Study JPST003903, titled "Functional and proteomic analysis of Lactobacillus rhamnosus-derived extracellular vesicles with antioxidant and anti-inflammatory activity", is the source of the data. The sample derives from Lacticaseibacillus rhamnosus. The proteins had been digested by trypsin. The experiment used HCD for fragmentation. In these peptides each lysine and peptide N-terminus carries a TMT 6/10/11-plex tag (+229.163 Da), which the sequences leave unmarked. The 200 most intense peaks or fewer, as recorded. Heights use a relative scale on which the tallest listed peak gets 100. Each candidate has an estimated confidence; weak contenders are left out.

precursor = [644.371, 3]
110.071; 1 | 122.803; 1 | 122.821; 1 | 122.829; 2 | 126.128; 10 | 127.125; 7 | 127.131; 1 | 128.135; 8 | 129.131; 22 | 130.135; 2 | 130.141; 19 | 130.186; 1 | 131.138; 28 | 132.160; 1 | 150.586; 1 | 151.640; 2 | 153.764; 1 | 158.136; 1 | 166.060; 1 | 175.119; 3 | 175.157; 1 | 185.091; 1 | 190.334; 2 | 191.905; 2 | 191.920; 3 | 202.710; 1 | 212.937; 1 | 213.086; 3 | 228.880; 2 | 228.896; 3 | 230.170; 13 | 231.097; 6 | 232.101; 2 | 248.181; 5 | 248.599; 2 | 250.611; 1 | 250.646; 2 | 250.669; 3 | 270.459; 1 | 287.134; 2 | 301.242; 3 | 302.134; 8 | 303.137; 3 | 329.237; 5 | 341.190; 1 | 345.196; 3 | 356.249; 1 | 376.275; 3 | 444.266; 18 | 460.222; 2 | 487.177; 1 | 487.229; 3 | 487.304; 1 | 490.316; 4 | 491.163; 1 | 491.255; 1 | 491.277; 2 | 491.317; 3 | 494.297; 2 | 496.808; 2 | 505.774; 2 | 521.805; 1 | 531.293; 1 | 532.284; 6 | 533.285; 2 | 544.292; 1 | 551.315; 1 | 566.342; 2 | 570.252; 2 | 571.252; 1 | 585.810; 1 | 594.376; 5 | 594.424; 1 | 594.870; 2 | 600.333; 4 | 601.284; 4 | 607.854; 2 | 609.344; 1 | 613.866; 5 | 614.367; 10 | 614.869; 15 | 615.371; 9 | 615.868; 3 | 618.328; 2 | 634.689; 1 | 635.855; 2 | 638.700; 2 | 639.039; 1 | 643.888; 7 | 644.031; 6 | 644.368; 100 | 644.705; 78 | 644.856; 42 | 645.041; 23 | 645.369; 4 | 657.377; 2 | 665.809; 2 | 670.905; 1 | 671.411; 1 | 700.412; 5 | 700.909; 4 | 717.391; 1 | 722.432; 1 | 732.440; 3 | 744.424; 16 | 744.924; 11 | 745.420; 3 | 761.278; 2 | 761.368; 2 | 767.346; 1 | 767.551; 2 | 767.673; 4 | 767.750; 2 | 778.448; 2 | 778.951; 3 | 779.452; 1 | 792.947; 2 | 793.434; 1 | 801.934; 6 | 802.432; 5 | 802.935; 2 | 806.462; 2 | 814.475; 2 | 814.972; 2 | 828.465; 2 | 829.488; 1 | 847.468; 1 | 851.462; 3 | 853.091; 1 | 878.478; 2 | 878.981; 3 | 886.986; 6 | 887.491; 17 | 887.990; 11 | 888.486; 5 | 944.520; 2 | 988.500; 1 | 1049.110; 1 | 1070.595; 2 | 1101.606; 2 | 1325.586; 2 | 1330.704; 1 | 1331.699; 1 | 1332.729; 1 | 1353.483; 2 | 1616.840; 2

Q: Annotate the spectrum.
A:
y1 +R	175.119
y5	532.284
y8 +KPD	1101.606
y8^2	551.315
y9^2 +I	607.854
y10^2 +V	657.377
y12^2 +SS	744.424
y13^2 +N[+0.9840]	801.934
b1 +V	329.237
b2 +N[+0.9840]	444.266
b3 +S	531.293
b4 +S	618.328
b5 +V	717.391
b7^2 +IK	594.376
b9^2 +PD	700.412
b11^2 +NA	792.947
b12^2 +A	828.465
b13^2 +T	878.981
y13-NH3^2	793.434
a1	301.242
precursor-NH3^3	638.700
precursor^3	644.368
int PDNAAT	570.252
tag ion	230.170
tag reporter	126.128
tag reporter	127.125
tag reporter	127.131
tag reporter	128.135
tag reporter	129.131
tag reporter	130.135
tag reporter	130.141
tag reporter	131.138
y5 iso1	533.285
precursor-NH3^3 iso1	639.039
precursor^3 iso1	644.705
precursor^3 iso2	645.041
b9^2 iso1	700.909
y12^2 iso1	744.924
y12^2 iso2	745.420
y13^2 iso1	802.432
y13^2 iso2	802.935

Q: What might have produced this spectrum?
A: VN[+0.9840]SSVIKPDNAATR
Reliability: high, 99%
Runners-up: n/a